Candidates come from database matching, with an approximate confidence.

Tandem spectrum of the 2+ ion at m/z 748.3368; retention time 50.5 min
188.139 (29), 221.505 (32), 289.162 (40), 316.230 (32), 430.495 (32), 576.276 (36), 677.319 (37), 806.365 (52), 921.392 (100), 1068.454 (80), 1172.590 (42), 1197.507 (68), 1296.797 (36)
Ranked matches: {"LGQEFDETTADNR": "99%"}
Mods: none
Theoretical neutral mass: 1494.6587 Da
Mass error: +0.3 ppm
Cleavages seen: 7 of 12
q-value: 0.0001
From protein: Myelin P2 protein (Pmp2, P24526)
Protein's organism: Mus musculus
Observed mass: 1494.659 Da
Stretches of unproven order: L1-Q3, T9-D11, N12-R13
Fragment ions:
m/z 289.162: y2
m/z 576.276: y5
m/z 677.319: y6
m/z 806.365: y7
m/z 921.392: y8
m/z 1068.454: y9
m/z 1197.507: y10

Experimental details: Source organism: Mus musculus. Digestion of the proteins employed trypsin. Instrument: Orbitrap Exploris 480 (fragmentation by HCD).